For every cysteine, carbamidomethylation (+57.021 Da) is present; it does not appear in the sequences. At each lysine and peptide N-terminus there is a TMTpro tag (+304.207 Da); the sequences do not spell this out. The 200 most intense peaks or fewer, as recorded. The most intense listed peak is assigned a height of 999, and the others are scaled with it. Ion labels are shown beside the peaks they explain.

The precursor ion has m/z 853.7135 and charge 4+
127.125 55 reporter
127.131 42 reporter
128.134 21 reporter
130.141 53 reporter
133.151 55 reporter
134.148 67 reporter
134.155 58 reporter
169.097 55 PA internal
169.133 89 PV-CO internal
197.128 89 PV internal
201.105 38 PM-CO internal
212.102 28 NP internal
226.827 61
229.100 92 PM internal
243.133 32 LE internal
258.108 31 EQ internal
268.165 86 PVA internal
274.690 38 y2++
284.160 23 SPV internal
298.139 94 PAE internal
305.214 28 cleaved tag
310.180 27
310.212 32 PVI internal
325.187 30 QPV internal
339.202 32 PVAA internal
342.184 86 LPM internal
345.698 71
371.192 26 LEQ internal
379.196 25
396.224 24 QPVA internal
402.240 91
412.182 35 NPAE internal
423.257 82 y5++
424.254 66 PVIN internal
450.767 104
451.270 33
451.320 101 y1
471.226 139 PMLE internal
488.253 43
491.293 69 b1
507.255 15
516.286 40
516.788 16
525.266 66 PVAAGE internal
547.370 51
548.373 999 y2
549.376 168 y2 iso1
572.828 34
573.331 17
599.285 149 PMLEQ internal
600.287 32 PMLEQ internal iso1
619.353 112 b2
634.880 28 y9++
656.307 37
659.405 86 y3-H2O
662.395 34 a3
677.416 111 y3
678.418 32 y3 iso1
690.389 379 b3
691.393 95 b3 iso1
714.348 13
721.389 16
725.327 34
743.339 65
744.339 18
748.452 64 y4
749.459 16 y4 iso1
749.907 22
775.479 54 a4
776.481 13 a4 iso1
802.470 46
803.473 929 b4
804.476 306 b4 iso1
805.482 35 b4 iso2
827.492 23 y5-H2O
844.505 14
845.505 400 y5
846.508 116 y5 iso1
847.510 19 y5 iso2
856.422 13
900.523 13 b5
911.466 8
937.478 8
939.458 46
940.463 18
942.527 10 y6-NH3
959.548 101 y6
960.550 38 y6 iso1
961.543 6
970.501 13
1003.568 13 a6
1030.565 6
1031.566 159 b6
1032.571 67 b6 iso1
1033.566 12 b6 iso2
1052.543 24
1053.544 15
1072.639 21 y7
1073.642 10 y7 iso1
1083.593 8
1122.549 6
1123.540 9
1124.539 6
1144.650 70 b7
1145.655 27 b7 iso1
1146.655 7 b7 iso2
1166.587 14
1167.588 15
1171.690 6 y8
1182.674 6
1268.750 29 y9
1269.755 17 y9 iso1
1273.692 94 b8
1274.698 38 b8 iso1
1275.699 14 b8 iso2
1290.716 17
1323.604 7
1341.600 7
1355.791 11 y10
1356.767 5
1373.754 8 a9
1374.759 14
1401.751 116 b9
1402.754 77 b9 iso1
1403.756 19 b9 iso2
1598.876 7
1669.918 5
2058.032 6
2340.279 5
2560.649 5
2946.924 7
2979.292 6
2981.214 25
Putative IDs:
1. WQALPMLEQPVAAGEMSPVINPAEPK [almost certain]
Molecular formula: C142[13C]14H249N33[15N]4O43S2
Theoretical neutral mass: 3410.8228 Da
Mass error: +0.6 ppm
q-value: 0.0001
Observed mass: 3410.825 Da
Order not fixed by the main ion series: P10-M16

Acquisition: Protein cleavage by trypsin. Instrument for these spectra: Orbitrap Fusion Lumos.